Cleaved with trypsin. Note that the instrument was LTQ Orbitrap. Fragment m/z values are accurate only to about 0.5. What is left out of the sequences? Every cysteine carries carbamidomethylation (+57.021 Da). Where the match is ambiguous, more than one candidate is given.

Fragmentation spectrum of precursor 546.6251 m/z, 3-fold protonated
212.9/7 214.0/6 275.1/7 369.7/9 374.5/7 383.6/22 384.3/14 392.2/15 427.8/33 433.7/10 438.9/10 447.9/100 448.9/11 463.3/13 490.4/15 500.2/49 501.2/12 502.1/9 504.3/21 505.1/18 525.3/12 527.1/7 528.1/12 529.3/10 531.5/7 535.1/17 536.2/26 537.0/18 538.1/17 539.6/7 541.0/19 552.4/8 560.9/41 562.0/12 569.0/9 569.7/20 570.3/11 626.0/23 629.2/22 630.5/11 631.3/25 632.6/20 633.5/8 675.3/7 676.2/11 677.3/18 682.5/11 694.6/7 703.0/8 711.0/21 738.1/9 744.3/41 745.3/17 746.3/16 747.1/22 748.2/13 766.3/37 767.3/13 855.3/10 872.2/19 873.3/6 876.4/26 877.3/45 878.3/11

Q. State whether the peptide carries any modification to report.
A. No reportable modification.

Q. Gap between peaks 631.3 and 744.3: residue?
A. The observed gap, 113.0, agrees with the residue mass of leucine or isoleucine (L/I), 113.1.

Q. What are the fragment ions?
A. b7(2+) 447.9, b4 500.2, y7 744.3, b6 766.3, y8-H2O(2+) 427.8, b7-H2O 876.4, y6 631.3, b5 629.2, b6(2+) 383.6, b8(2+) 504.3, b12(2+) 711.0, y10(2+) 569.7, y7 isotope 745.3, b6 isotope 767.3, b4 isotope 501.2, b11(2+) 682.5, y3 275.1

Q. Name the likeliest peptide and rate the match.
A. RLTEEHQIEQVGAK [99%]

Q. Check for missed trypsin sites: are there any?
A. Missed after R1; count 1.

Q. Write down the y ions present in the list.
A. y3, y6, y7 and y10.